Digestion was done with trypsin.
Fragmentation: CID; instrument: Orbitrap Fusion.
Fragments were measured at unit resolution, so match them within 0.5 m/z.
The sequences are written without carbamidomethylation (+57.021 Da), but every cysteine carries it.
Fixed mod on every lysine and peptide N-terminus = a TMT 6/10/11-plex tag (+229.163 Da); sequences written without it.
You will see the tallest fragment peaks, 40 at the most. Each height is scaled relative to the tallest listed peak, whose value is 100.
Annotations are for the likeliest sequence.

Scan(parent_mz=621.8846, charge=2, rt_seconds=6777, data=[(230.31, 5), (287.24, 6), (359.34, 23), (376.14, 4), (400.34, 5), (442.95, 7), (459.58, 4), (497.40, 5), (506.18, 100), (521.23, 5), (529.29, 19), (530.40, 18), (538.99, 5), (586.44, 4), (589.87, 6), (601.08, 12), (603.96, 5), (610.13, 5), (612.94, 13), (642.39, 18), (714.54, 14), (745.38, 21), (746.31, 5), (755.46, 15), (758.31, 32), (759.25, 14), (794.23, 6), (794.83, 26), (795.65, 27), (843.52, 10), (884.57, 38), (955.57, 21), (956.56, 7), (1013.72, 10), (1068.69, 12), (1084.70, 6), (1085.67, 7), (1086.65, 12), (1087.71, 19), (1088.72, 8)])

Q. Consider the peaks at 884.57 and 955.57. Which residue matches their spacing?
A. They sit 71.00 apart, and that matches alanine (A) (residue mass 71.04).

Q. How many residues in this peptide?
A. 9 amino acid residues.

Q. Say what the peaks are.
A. y(3) +AIR 359.34 | y(6) +IIE 714.54 | y(7) +E 843.52 | b(1) +G 287.24 | b(2) +I 400.34 | b(3) +E 529.29 | b(4) +I 642.39 | b(5) +I 755.46 | b(6) +E 884.57 | b(7) +A 955.57 | b(8) +I 1068.69 | prec-H2O(2+) 612.94

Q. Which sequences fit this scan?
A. GIEIIEAIR, probability 0.99

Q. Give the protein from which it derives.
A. L-lysine 2 (PAPYR_7699, A0ABQ8UCH3), residues 518 to 526.

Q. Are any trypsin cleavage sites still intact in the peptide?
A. No missed sites.

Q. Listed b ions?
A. b1, b2, b3, b4, b5, b6, b7 and b8.

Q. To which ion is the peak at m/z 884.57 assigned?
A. It is b(6) at m/z 884.57: the first 6 residues (GIEIIE), charge 1+.